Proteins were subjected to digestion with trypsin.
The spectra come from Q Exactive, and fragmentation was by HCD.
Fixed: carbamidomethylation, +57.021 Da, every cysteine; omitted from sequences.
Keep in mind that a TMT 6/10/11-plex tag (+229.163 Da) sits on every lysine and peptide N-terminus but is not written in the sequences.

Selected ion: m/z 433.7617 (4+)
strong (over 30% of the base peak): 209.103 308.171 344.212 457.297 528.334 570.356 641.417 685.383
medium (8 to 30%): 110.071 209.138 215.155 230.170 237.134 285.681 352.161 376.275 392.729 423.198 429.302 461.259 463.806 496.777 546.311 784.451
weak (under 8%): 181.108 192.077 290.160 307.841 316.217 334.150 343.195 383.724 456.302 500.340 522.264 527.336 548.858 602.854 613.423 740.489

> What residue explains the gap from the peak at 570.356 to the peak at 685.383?
With a residue mass of 115.027, aspartate (D) matches the gap of 115.027.

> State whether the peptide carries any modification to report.
Nope.

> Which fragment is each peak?
376.275 (y1 +K); 570.356 (y3 +HG); 285.681 (y3++); 685.383 (y4 +D); 343.195 (y4++); 784.451 (y5 +V); 392.729 (y5++); 461.259 (y6++ +H); 307.841 (y6+++); 496.777 (y7++ +A); 546.311 (y8++ +V); 602.854 (y9++ +I); 344.212 (b1 +N); 457.297 (b2 +I); 528.334 (b3 +A); 641.417 (b4 +I); 740.489 (b5 +V); 383.724 (y5-H2O++); 316.217 (a1); 429.302 (a2); 500.340 (a3); 613.423 (a4); 181.108 (int. AH-CO); 209.103 (int. AH); 209.138 (int. HV-CO); 237.134 (int. HV); 308.171 (int. VAH); 352.161 (int. HVD); 423.198 (int. AHVD); 110.071 (imm H); 230.170 (cleaved tag)

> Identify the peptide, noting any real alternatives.
NIAIVAHVDHGK, 0.99

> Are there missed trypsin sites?
None were missed.

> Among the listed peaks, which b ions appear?
b1, b2, b3, b4 and b5.

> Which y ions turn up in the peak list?
y1, y3, y4, y5, y6, y7, y8 and y9.

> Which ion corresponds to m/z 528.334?
m/z 528.334 is identified as b3, representing the first 3 residues (NIA), charge 1+.